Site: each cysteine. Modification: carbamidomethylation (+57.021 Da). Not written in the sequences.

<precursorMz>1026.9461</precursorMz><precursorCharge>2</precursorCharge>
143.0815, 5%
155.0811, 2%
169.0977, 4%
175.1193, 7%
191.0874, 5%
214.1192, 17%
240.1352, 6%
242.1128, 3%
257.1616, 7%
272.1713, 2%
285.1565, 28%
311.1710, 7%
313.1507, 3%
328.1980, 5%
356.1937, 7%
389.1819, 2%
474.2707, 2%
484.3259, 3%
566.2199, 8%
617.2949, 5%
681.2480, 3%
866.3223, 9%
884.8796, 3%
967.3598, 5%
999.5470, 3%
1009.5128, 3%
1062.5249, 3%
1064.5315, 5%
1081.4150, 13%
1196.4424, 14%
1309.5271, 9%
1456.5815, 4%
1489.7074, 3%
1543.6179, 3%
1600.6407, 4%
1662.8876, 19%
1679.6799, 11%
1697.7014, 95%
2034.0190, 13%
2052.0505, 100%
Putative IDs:
#1 AAAAAPGSFLDNTGQDCCAR (confidence 99%)
Modified residues: only the fixed ones; Formula: C82H129N27O31S2; Monoisotopic mass: 2051.8789 Da; Mass error: -0.6 ppm; Bond coverage: 15 of 19; Protein match: NAD/NADP-dependent betaine aldehyde dehydrogenase (betB2, A0ABY3ZAB1); Observed mass: 2051.878 Da; Order not fixed by the main ion series: G14-Q15, C17-A19
Labelled peaks:
y1: 175.1193
y4: 566.2199
y5: 681.2480
y7: 866.3223
y8: 967.3598
y9: 1081.4150
y10: 1196.4424
y11: 1309.5271
y12: 1456.5815
y13: 1543.6179
y14: 1600.6407
y15: 1697.7014
y16++: 884.8796
b2: 143.0815
b3: 214.1192
b4: 285.1565
b5: 356.1937
y15-H2O: 1679.6799
a4: 257.1616
a5: 328.1980
internal PG: 155.0811
internal AP: 169.0977
internal AAP: 240.1352
internal PGS: 242.1128
internal AAAP: 311.1710
internal APGS: 313.1507
internal PGSF: 389.1819
internal PGSFLD: 617.2949

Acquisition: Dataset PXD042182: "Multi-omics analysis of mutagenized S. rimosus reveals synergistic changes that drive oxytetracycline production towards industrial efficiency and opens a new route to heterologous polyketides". The specimen is from Streptomyces rimosus subsp. rimosus. Conditions of this sample: material: cells. The peptides come from proteins digested with trypsin. The experiment used Q Exactive HF as its mass spectrometer. Peaks come from MaxQuant's processed lists, in which most multiply charged fragments are given as 1+.